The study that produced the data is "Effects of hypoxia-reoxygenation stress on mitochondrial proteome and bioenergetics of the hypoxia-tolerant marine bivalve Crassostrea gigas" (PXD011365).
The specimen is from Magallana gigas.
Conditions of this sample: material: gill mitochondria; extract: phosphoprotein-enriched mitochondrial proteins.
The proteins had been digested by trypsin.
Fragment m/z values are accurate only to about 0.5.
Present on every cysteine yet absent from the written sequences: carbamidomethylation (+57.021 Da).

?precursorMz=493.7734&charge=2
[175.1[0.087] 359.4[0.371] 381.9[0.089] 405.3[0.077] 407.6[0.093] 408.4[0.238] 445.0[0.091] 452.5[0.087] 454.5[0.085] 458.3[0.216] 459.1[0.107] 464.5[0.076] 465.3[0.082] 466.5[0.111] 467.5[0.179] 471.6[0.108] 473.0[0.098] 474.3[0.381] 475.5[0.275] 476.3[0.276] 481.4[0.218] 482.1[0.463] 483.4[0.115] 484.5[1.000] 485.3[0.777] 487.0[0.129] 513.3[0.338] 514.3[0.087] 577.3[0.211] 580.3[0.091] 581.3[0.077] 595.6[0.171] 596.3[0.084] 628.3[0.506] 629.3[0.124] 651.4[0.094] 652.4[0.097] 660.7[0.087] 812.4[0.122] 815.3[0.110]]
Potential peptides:
  RLQDDIAR 90%
Elemental formula: C40H71N15O14
Monoisotopic mass: 985.5305 Da
Precursor error: +1.8 ppm
Matched intensity: 38%
Neutral mass: 985.532 Da
Residues whose order the peaks leave open: R1-D4, I6-A7
Interpreted peaks:
- 484.5: precursor-18^2
- 628.3: b5
- 474.3: y4
- 359.4: y3 or y6^2
- 513.3: b4
- 629.3: b5+i
- 812.4: b7
- 514.3: b4+i
- 175.1: y1